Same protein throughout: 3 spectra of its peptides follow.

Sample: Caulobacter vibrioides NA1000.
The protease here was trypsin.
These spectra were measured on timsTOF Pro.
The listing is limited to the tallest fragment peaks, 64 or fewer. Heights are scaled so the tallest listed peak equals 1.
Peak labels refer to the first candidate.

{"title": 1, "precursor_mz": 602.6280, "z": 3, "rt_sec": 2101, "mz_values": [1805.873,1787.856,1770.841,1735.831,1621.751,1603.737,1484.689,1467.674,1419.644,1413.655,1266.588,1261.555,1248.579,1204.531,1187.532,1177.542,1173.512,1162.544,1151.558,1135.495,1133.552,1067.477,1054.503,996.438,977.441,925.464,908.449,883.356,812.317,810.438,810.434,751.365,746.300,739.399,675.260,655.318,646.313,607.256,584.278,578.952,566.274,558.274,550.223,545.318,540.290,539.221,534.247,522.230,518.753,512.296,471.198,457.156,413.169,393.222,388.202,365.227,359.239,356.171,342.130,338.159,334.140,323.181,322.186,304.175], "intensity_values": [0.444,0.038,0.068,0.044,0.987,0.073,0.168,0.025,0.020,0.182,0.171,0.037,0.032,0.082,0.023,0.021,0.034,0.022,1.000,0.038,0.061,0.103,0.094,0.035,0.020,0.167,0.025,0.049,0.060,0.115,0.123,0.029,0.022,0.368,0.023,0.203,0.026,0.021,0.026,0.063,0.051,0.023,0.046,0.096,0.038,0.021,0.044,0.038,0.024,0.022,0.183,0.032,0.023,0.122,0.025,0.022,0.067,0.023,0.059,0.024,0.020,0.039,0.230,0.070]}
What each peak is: b3-H2O = 304.175, b3 = 322.186, AFD internal = 334.140, DPE internal = 342.130, HAF internal = 356.171, y3 = 359.239, a4 = 365.227, b4 = 393.222, PEDA internal = 413.169, DPED internal = 457.156, HAFD internal = 471.198, a5 = 512.296, y9-H2O^2+ = 518.753, b10^2+ = 534.247, b5 = 540.290, y4 = 545.318, PEDAH internal = 550.223, y15^3+ = 578.952, b6 = 655.318, y6 = 739.399, y7 = 810.438, y8 = 925.464, b9 = 996.438, y9 = 1054.503, b10 = 1067.477, y10-H2O = 1133.552, y10 = 1151.558, b11 = 1204.531, y11-H2O = 1248.579, b12 = 1261.555, y11 = 1266.588, y12 = 1413.655, y13-NH3 = 1467.674, y13 = 1484.689, y14-H2O = 1603.737, y14 = 1621.751, prec = 1805.873
Likeliest peptide: ALHAFDPEDAHGWAIR (near certain, 99%)

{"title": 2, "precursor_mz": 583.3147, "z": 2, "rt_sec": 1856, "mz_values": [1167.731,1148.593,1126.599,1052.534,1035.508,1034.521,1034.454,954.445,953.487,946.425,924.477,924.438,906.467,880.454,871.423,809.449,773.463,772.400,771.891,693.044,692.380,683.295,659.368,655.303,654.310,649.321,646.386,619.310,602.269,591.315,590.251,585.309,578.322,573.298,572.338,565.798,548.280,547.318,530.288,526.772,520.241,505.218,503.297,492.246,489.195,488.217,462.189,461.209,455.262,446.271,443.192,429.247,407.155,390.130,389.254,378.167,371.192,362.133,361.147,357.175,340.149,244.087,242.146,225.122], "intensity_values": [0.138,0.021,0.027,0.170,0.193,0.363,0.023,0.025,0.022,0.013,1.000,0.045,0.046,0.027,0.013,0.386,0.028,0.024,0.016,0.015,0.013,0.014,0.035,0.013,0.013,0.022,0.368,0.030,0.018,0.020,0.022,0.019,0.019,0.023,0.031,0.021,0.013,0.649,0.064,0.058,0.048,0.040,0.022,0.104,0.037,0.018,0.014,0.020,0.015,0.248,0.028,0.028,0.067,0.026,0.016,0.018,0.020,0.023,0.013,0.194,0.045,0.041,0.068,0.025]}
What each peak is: b2-NH3 = 225.122, b2 = 242.146, b3-NH3 = 340.149, b3 = 357.175, DYV internal = 378.167, y3 = 389.254, QDY internal = 407.155, y4-NH3 = 429.247, y4 = 446.271, a4 = 492.246, b4 = 520.241, y9^2+ = 526.772, y5-NH3 = 530.288, y5 = 547.318, a5 = 591.315, b5 = 619.310, y6 = 646.386, y7 = 809.449, y8-H2O = 906.467, y8 = 924.477, y9-H2O = 1034.521, y9-NH3 = 1035.508, y9 = 1052.534
Likeliest peptide: IQDYVTGLTR (near certain, 99%)

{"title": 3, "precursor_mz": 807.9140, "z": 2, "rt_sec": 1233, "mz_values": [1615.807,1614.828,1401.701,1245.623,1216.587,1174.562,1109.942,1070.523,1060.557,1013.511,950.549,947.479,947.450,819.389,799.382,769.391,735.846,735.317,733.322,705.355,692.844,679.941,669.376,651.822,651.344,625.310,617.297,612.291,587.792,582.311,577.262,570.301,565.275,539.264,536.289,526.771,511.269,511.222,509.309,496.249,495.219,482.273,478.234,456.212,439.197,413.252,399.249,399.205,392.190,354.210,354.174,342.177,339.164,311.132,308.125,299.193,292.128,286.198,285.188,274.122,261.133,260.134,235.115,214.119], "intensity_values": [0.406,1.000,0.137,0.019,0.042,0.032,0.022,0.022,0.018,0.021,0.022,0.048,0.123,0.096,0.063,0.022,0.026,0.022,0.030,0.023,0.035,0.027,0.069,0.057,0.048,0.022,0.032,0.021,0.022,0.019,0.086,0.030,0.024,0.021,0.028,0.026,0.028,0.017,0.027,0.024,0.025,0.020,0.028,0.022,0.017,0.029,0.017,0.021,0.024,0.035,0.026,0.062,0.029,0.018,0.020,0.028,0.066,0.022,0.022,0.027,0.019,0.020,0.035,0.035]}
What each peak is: b3 = 214.119, VGAN internal = 342.177, b12-NH3^2+ = 511.269, y5 = 577.262, y11^2+ = 587.792, b8-NH3 = 651.344, y13^2+ = 651.822, y14-NH3^2+ = 692.844, y6 = 705.355, y7 = 819.389, y9 = 947.450, y10 = 1060.557, y11 = 1174.562, y12 = 1245.623, y14 = 1401.701
Likeliest peptide: GGVVGANIGANKDATDR (near certain, 99%)

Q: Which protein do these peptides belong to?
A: Dihydroorotate dehydrogenase (quinone) (CCNA_00562, A0A0H3C744).

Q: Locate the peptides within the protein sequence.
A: ALHAFDPEDAHGWAIR (10-25), GGVVGANIGANKDATDR (132-148), IQDYVTGLTR (149-158).

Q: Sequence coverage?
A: A total of 43 of 352 residues (12%).